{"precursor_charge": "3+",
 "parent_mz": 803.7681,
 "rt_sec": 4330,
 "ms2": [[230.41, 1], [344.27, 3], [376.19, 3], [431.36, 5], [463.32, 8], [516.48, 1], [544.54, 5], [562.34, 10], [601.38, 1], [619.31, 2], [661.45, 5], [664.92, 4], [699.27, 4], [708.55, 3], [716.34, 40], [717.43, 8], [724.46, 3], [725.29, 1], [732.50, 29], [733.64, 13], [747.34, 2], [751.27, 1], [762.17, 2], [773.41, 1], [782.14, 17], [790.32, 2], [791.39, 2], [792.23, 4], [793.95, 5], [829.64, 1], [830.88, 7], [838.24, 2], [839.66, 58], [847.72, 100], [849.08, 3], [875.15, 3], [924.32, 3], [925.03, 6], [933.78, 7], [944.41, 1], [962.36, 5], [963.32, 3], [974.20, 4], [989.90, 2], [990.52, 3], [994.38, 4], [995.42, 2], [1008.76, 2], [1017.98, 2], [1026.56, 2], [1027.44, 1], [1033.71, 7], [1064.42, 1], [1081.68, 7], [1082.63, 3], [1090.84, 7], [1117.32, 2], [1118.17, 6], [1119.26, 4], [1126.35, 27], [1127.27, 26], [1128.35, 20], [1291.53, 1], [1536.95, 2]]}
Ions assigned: [(847.72, "y13++ or y6"), (839.66, "b13++"), (716.34, "b5"), (732.50, "y5"), (782.14, "y12++ or b12++"), (733.64, "y5 iso1"), (562.34, "y3"), (463.32, "y2"), (717.43, "b5 iso1"), (1081.68, "b8"), (933.78, "y15++"), (1033.71, "y17++"), (962.36, "y7"), (661.45, "y4"), (431.36, "b2"), (664.92, "y10++"), (974.20, "b16++"), (994.38, "b7"), (875.15, "b14++"), (963.32, "y7 iso1"), (708.55, "y11++"), (376.19, "y1"), (344.27, "b1"), (724.46, "b11++"), (1082.63, "b8 iso1"), (995.42, "b7 iso1"), (601.38, "b4")]
Putative peptide: (+229.16)-NSLGDMFSPIRDDAVVSK(+229.16), firm
Modifications: a TMT 6/10/11-plex tag on the N-terminus and a TMT 6/10/11-plex tag on K18
Chemical formula: C99[13C]8H175N25[15N]2O33S
Precursor mass error: +2.0 ppm
Backbone bonds with an ion: 13 of 17
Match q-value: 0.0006
Source protein: Protein NEDD1 (Nedd1, P33215)
Residues: 404-421
Measured neutral mass: 2408.282 Da
Stretches of unproven order: M6-F7, P9-R11

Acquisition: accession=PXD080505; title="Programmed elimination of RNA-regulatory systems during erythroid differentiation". Species in the dataset: Homo sapiens and Mus musculus. Experimental condition: material: sorted blood reticulocytes; method: TMT multiplexed, SPS-MS3 with FAIMS; fraction: BPRP fraction 10. For digestion, trypsin was used. Fragmentation by CID. The fragment scans are low resolution (about ±0.5 m/z).